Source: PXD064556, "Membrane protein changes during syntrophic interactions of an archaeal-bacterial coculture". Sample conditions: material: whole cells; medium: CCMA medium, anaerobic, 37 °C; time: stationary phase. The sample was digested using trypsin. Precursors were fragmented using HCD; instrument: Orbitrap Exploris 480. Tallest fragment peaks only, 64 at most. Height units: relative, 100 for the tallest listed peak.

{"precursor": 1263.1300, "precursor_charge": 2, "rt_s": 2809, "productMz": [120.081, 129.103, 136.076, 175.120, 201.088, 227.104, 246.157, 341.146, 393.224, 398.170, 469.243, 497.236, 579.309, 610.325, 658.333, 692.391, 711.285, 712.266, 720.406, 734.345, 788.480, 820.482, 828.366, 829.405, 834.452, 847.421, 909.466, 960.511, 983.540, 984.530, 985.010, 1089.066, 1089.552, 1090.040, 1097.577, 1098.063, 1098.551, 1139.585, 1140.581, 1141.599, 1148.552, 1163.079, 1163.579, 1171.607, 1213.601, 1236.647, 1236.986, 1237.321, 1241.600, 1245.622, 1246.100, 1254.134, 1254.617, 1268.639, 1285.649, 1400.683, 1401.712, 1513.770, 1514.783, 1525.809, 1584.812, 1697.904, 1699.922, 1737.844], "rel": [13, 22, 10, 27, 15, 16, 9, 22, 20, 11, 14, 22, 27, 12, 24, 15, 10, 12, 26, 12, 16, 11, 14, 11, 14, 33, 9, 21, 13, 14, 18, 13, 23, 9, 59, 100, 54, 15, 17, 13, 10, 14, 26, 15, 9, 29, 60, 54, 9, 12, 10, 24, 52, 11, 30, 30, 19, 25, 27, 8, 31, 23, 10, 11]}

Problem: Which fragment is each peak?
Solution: 175.120 = y1 | 246.157 = y2 | 393.224 = y3 | 579.309 = y4 | 692.391 = y5 | 820.482 = y6 | 983.540 = y7 | 1171.607 = y9 | 1285.649 = y10 | 1400.683 = y11 | 1513.770 = y12 | 1584.812 = y13 | 1697.904 = y14 | 984.530 = y17(2+) | 1097.577 = y19(2+) | 1163.079 = y20(2+) | 201.088 = b2 | 828.366 = b8 | 1268.639 = y10-17 | 1089.066 = y19-17(2+) | 711.285 = b7-18 | 712.266 = b7-17 | 1254.134 = prec-18(2+) | 1254.617 = prec-17(2+) | 341.146 = int(PEN) | 398.170 = int(PENG) | 497.236 = int(PENGV) | 610.325 = int(PENGVL) | 120.081 = imm F | 136.076 = imm Y | 1163.579 = y20(2+) M+1 | 1514.783 = y12 M+1

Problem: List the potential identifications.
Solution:
1. EAMPENGVLALDNGMYKLWFAR (99%)

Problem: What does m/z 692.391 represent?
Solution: The identity of the m/z 692.391 peak is y5: the last 5 residues (LWFAR), charge 1+.